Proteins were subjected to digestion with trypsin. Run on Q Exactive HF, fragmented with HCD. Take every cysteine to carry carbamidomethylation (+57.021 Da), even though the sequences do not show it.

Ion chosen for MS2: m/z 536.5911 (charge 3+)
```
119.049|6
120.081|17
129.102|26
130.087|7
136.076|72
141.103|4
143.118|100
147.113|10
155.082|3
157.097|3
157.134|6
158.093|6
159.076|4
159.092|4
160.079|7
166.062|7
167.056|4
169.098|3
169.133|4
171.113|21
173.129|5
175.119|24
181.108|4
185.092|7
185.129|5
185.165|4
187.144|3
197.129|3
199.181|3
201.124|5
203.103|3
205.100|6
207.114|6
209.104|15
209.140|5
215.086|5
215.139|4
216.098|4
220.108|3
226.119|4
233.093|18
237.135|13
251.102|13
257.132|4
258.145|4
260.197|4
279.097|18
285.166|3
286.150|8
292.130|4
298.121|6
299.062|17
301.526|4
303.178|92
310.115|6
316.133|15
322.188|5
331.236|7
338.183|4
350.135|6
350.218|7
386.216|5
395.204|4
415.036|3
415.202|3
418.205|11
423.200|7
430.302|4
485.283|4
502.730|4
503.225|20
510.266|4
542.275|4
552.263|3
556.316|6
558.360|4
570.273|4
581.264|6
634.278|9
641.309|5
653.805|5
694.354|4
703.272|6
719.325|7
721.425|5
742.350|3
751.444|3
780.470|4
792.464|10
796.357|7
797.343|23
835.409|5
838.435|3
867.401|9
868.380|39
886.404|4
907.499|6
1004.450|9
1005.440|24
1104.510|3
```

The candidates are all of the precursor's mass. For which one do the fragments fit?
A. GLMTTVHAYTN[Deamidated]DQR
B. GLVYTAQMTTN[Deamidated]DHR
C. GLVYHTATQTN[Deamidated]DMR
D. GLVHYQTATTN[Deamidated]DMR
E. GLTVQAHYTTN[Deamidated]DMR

A, sequence GLMTTVHAYTN[Deamidated]DQR. The matched b and y ions number 12 for A, 3 for B, 3 for C, 3 for D and 3 for E.

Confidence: 98%
Ion assignments: {"175.119": "y1", "303.178": "y2", "418.205": "y3", "634.278": "y5", "797.343": "y6", "868.380": "y7", "1005.440": "y8", "503.225": "y8(2+)", "1104.510": "y9", "653.805": "y11(2+)", "719.325": "y12(2+)", "171.113": "b2", "158.093": "y1-NH3", "285.166": "y2-H2O", "286.150": "y2-NH3", "143.118": "a2", "173.129": "TV-CO internal", "181.108": "HA-CO internal", "185.092": "TT-H2O internal", "201.124": "TV internal", "203.103": "TT internal", "209.104": "HA internal", "209.140": "VH-CO internal", "237.135": "VH internal", "338.183": "TVH internal", "136.076": "immonium Y"}